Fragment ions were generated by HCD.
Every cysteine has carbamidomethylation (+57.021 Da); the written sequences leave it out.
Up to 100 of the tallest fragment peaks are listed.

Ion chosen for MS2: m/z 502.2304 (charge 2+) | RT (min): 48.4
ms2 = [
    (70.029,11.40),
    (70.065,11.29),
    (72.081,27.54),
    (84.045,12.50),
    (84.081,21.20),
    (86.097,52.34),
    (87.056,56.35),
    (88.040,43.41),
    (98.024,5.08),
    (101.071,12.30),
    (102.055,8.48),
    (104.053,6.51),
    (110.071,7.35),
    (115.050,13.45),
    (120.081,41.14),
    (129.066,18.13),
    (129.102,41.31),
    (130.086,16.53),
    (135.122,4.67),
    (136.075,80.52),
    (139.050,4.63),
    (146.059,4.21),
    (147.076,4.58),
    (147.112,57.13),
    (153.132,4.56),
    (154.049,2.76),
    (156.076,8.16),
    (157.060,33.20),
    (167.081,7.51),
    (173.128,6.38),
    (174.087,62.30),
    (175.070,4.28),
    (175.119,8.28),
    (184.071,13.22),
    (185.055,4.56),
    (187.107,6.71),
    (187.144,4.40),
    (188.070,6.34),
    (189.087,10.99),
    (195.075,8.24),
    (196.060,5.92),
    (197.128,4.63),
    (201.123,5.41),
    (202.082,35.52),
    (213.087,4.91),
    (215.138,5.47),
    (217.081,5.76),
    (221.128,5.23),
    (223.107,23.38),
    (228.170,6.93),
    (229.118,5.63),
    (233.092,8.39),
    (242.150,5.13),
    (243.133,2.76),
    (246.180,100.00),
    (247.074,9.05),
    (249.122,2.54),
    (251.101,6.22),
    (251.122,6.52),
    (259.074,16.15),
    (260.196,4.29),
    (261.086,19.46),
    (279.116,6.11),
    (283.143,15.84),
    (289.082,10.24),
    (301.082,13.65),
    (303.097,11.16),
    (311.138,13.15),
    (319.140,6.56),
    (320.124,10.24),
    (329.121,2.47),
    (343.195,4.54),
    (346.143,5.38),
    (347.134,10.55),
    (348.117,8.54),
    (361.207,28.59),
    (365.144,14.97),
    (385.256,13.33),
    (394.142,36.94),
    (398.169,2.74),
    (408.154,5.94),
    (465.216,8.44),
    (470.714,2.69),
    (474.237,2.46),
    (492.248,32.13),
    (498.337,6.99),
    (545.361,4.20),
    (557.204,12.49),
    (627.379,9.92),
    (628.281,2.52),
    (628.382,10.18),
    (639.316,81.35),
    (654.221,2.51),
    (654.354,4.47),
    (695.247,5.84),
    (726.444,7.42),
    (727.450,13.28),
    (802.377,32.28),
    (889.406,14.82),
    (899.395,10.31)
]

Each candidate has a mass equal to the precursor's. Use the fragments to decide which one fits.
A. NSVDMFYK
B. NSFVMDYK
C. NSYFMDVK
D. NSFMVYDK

Option C.

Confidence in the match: 0.99
Ion assignments:
246.18: y2
639.32: y5
136.08: immonium Y
174.09: a2
147.11: y1
87.06: a1
88.04: immonium D
129.10: y1-18
120.08: immonium F
394.14: int. FMD
202.08: b2
802.38: y6
492.25: y4
361.21: y3
72.08: immonium V
223.11: int. SY-28
84.08: immonium K-17
130.09: y1-17
283.14: int. YF-28
365.14: b3
889.41: y7
184.07: b2-18
311.14: int. YF
557.20: int. YFMD
347.13: b3-18
247.07: int. MD
348.12: b3-17
233.09: int. SY-18
228.17: y2-18
251.12: int. FM-28
104.05: immonium M
251.10: int. SY
279.12: int. FM
346.14: int. MDV
185.06: b2-17
343.20: y3-18
398.17: int. SYF
474.24: y4-18